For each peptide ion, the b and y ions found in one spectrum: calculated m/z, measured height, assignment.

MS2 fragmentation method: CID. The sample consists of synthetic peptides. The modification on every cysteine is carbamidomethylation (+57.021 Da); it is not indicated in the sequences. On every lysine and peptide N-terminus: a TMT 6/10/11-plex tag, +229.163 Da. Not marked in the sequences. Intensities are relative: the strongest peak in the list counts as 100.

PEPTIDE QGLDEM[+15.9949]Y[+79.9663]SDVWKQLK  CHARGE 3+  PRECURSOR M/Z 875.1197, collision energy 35
	358.229,10.00 (b1+)
	376.276,22.51 (y1+)
	415.250,6.25 (b2+)
	487.842,12.50 (y4++)
	489.360,12.50 (y2+)
	528.334,11.26 (b3+)
	580.881,17.51 (y5++)
	617.418,17.51 (y3+)
	630.416,100.00 (y6++)
	643.361,58.76 (b4+)
	687.929,10.00 (y7++)
	772.404,26.25 (b5+)
	852.960,10.00 (y9++)
	919.439,7.50 (b6+)
	926.478,6.25 (y10++)
	974.676,8.75 (y4+)
	990.999,2.50 (y11++)
	1003.970,10.00 (b12++)
	1048.512,15.00 (y12++)
	1068.000,6.25 (b13++)
	1105.054,6.25 (y13++)
	1124.542,21.26 (b14++)
	1133.565,20.01 (y14++)
	1160.756,8.75 (y5+)
	1162.469,3.75 (b7+)
	1249.501,1.25 (b8+)
	1259.824,3.75 (y6+)
	1364.528,16.25 (b9+)
	1374.851,2.50 (y7+)
	1461.883,1.25 (y8+)
	1463.596,5.00 (b10+)
	1649.676,1.25 (b11+)

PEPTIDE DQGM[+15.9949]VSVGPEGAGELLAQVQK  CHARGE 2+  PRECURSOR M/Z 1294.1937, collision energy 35
	376.276,6.00 (y1+)
	473.256,7.00 (b2+)
	504.334,16.00 (y2+)
	530.277,10.00 (b3+)
	603.403,18.01 (y3+)
	677.313,10.00 (b4+)
	731.461,20.00 (y4+)
	776.381,15.00 (b5+)
	802.498,33.01 (y5+)
	863.413,17.00 (b6+)
	915.582,21.00 (y6+)
	956.041,22.00 (y17++)
	962.481,27.00 (b7+)
	1019.503,14.00 (b8+)
	1028.667,24.00 (y7+)
	1029.559,8.00 (y18++)
	1122.099,4.00 (y20++)
	1157.709,6.00 (y8+)
	1214.731,32.01 (y9+)
	1245.598,16.00 (b10+)
	1302.620,2.00 (b11+)
	1342.789,40.99 (y11+)
	1373.657,10.00 (b12+)
	1430.678,3.00 (b13+)
	1471.832,4.00 (y12+)
	1559.721,8.00 (b14+)
	1568.885,30.00 (y13+)
	1625.906,100.00 (y14+)
	1672.805,7.00 (b15+)
	1724.974,16.00 (y15+)
	1785.889,8.00 (b16+)
	1812.006,32.01 (y16+)
	1856.926,6.00 (b17+)
	1911.075,7.00 (y17+)
	1984.985,4.00 (b18+)

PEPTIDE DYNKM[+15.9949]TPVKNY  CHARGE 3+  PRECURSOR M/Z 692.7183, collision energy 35
	490.284,33.33 (b4++)
	614.326,33.33 (b6++)
	849.503,100.00 (y5+)
	866.479,33.33 (y10++)

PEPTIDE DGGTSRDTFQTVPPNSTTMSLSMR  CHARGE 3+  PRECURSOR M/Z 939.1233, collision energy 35
	345.197,7.00 (b1+)
	393.191,2.00 (y3+)
	402.219,2.00 (b2+)
	459.728,17.00 (b7++)
	506.276,3.00 (y4+)
	510.251,1.00 (b8++)
	560.288,2.00 (b4+)
	593.308,4.00 (y5+)
	612.789,6.00 (y11++)
	647.320,4.00 (b5+)
	647.815,18.01 (b10++)
	661.316,62.01 (y12++)
	698.339,58.98 (b11++)
	724.348,8.00 (y6+)
	747.873,85.01 (b12++)
	761.374,4.00 (y14++)
	796.399,7.00 (b13++)
	803.421,1.00 (b6+)
	825.396,6.00 (y7+)
	844.926,1.00 (b14++)
	898.937,5.00 (y16++)
	901.947,6.00 (b15++)
	918.448,37.01 (b7+)
	926.443,5.00 (y8+)
	995.987,3.00 (b17++)
	1013.475,9.00 (y9+)
	1019.496,2.00 (b8+)
	1046.511,3.00 (b18++)
	1085.025,5.00 (y19++)
	1112.031,3.00 (b19++)
	1127.518,8.00 (y10+)
	1128.541,3.00 (y20++)
	1155.547,2.00 (b20++)
	1166.564,2.00 (b9+)
	1179.065,2.00 (y21++)
	1207.576,2.00 (y22++)
	1212.089,2.00 (b21++)
	1224.571,17.00 (y11+)
	1236.086,17.00 (y23++)
	1255.605,2.00 (b22++)
	1294.623,3.00 (b10+)
	1321.125,3.00 (b23++)
	1321.624,100.00 (y12+)
	1395.670,4.00 (b11+)
	1420.692,4.00 (y13+)
	1494.739,30.00 (b12+)
	1521.740,2.00 (y14+)
	1897.915,3.00 (y17+)

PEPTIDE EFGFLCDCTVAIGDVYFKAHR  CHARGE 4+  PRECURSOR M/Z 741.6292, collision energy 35
	359.213,3.00 (b1+)
	383.215,1.00 (y3+)
	444.274,4.00 (y5++)
	478.940,3.00 (y10+++)
	506.281,3.00 (b2+)
	525.806,3.00 (y6++)
	535.642,5.00 (y12+++)
	563.303,6.00 (b3+)
	569.324,2.00 (y13+++)
	575.340,13.00 (y7++)
	622.668,5.00 (y14+++)
	632.854,14.00 (y8++)
	661.364,79.00 (y9++)
	710.371,34.01 (b4+)
	714.354,60.01 (y16+++)
	717.906,30.00 (y10++)
	753.425,100.00 (y11++)
	801.071,2.00 (y18+++)
	802.959,45.00 (y12++)
	823.455,35.01 (b5+)
	853.483,33.01 (y13++)
	887.541,3.00 (y5+)
	930.466,7.00 (b20+++)
	933.498,12.00 (y14++)
	983.486,11.00 (b6+)
	991.012,27.00 (y15++)
	1071.027,16.00 (y16++)
	1098.513,7.00 (b7+)
	1127.569,2.00 (y17++)
	1258.543,2.00 (b8+)
	1326.666,2.00 (b19++)
	1359.591,3.00 (b9+)
	1529.697,1.00 (b11+)

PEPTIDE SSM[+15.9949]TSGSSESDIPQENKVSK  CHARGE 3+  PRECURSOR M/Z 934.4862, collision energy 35
	463.308,8.33 (y2+)
	517.342,16.66 (y5++)
	562.376,8.33 (y3+)
	694.419,83.35 (y8++)
	750.961,100.00 (y9++)
	851.991,16.66 (y11++)
	883.403,8.33 (b7+)
	1032.055,8.33 (y15++)
	1075.571,16.66 (y16++)
	1120.541,8.33 (b17++)
	1170.075,8.33 (b18++)
	1290.778,25.00 (y7+)
	1301.536,41.67 (b11+)
	1387.831,41.67 (y8+)
	1414.620,25.00 (b12+)

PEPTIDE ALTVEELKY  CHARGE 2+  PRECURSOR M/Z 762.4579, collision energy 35
	301.207,18.99 (b1+)
	414.291,20.00 (b2+)
	515.339,20.00 (b3+)
	539.339,18.99 (y2+)
	614.407,14.00 (b4+)
	652.423,25.00 (y3+)
	671.921,100.00 (b8++)
	743.450,16.00 (b5+)
	781.466,20.00 (y4+)
	872.493,29.00 (b6+)
	910.508,30.00 (y5+)
	985.577,17.00 (b7+)
	1009.577,21.00 (y6+)
	1110.624,32.01 (y7+)
	1223.708,20.00 (y8+)

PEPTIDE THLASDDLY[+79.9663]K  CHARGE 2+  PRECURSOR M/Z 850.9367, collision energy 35
	331.218,13.00 (b1+)
	370.219,2.00 (b5++)
	376.276,74.02 (y1+)
	468.277,21.00 (b2+)
	481.725,2.00 (y5++)
	485.246,3.00 (b7++)
	525.241,3.00 (y6++)
	541.788,4.00 (b8++)
	581.361,37.01 (b3+)
	617.302,6.00 (y8++)
	619.305,18.01 (y2+)
	652.398,36.01 (b4+)
	663.302,20.00 (b9++)
	685.831,11.00 (y9++)
	732.389,100.00 (y3+)
	739.430,16.00 (b5+)
	854.457,6.00 (b6+)
	962.443,17.00 (y5+)
	969.484,62.99 (b7+)
	1049.475,37.01 (y6+)
	1082.568,9.00 (b8+)
	1120.512,43.99 (y7+)
	1233.597,18.01 (y8+)
	1325.598,22.00 (b9+)
	1370.656,9.00 (y9+)

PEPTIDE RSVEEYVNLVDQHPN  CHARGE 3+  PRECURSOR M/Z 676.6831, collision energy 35
	230.114,18.52 (y2+)
	248.119,4.94 (y4++)
	351.211,4.94 (b4++)
	367.172,2.47 (y3+)
	415.732,9.88 (b5++)
	473.303,1.23 (b2+)
	495.231,14.82 (y4+)
	497.264,11.11 (b6++)
	546.798,16.05 (b7++)
	603.819,33.33 (b8++)
	610.258,8.64 (y5+)
	660.361,24.69 (b9++)
	701.414,3.70 (b4+)
	709.326,24.69 (y6+)
	767.409,100.00 (b11++)
	822.410,8.64 (y7+)
	830.457,6.17 (b5+)
	831.438,96.29 (b12++)
	899.968,96.29 (b13++)
	936.453,12.35 (y8+)
	993.520,6.17 (b6+)
	1035.522,1.23 (y9+)
	1092.589,4.94 (b7+)
	1198.585,2.47 (y10+)
	1206.632,2.47 (b8+)
	1319.716,1.23 (b9+)
	1418.784,1.23 (b10+)
	1533.811,2.47 (b11+)
	1661.870,2.47 (b12+)

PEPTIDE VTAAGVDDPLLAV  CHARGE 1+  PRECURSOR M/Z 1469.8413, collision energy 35
	430.286,2.00 (b2+)
	501.323,5.00 (b3+)
	572.361,7.00 (b4+)
	629.382,8.00 (b5+)
	728.450,8.00 (b6+)
	843.477,30.00 (b7+)
	958.504,100.00 (b8+)
	1055.557,2.00 (b9+)
	1168.641,15.00 (b10+)
	1281.725,29.00 (b11+)
	1352.762,27.00 (b12+)

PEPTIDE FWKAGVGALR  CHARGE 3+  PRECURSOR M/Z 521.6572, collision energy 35
	175.119,12.00 (y1+)
	288.203,1.00 (y2+)
	359.240,2.00 (y3+)
	377.239,11.00 (b1+)
	416.262,6.00 (y4+)
	460.792,14.00 (b3++)
	496.310,14.00 (b4++)
	500.827,22.00 (y8++)
	515.330,9.00 (y5+)
	524.821,9.00 (b5++)
	563.318,4.00 (b2+)
	572.352,9.00 (y6+)
	574.355,18.01 (b6++)
	593.867,37.99 (y9++)
	602.866,50.98 (b7++)
	638.384,100.00 (b8++)
	643.389,23.00 (y7+)
	694.926,50.00 (b9++)